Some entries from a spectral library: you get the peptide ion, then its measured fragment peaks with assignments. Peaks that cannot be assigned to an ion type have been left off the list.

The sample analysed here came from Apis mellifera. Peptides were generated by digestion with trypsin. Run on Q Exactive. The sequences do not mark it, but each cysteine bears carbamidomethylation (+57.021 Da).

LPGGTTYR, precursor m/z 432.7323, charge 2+
127.087 <2> int(PG-CO)
136.076 <2> immonium Y
155.082 <4> int(PG)
158.092 <2> y1-NH3
175.119 <6> y1
183.149 <3> a2
211.144 <2> b2
212.102 <2> int(PGG)
321.156 <2> y2-NH3
338.184 <1> y2
367.185 <2> y7-H2O++
422.204 <1> y3-NH3
439.229 <3> y3
540.276 <2> y4
597.299 <18> y5
636.308 <4> y6-H2O
654.320 <100> y6
751.372 <57> y7
Probability correct: 99%